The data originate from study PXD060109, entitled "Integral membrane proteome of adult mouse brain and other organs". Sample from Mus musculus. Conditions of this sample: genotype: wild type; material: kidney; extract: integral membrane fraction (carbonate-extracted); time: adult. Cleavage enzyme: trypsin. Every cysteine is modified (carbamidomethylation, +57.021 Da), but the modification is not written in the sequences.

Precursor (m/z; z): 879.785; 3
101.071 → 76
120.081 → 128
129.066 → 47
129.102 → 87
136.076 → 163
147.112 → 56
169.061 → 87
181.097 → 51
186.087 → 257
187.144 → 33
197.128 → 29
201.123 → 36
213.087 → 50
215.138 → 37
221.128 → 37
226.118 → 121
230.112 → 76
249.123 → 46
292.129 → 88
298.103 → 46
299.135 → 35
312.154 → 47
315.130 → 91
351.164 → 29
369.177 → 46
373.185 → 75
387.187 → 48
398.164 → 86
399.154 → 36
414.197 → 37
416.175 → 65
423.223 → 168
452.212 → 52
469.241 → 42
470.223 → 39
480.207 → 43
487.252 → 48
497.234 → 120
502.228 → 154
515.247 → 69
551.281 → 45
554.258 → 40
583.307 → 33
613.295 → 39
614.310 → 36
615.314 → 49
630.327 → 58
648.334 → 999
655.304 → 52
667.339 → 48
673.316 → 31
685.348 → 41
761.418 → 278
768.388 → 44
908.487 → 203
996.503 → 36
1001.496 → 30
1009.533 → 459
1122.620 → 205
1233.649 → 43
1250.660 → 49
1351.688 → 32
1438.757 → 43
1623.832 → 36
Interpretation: GQETVGTLDLGGASTQITFLPQFEK (99%)
PTMs: none; Chemical formula: C117H185N29O40; Monoisotopic mass: 2636.3334 Da; Explained intensity: 81%; Bonds covered: 15 of 24; From protein: Ectonucleoside triphosphate diphosphohydrolase 5 (Entpd5, Q9WUZ9); Protein positions: 190-214; Taxon: Mus musculus
Assigned peaks:
147.112: y1+
423.223: y3+
551.281: y4+
648.334: y5+
761.418: y6+
908.487: y7+
1009.533: y8+
1122.620: y9+
1438.757: y12+
1623.832: y15+
186.087: b2+
315.130: b3+
416.175: b4+
515.247: b5+
673.316: b7+
129.102: y1-H2O+
630.327: y5-H2O+
1233.649: y10-NH3+
169.061: b2-NH3+
298.103: b3-NH3+
398.164: b4-H2O+
399.154: b4-NH3+
497.234: b5-H2O+
554.258: b6-H2O+
655.304: b7-H2O+
768.388: b8-H2O+
996.503: b10-H2O+
487.252: a5+
129.066: int GA
187.144: int TL-CO
197.128: int TL-H2O
201.123: int TV
215.138: int TL
221.128: int TF-CO
226.118: int PQ
230.112: int TQ
249.123: int TF
373.185: int PQF
387.187: int ETVG
502.228: int PQFE
101.071: imm Q
120.081: imm F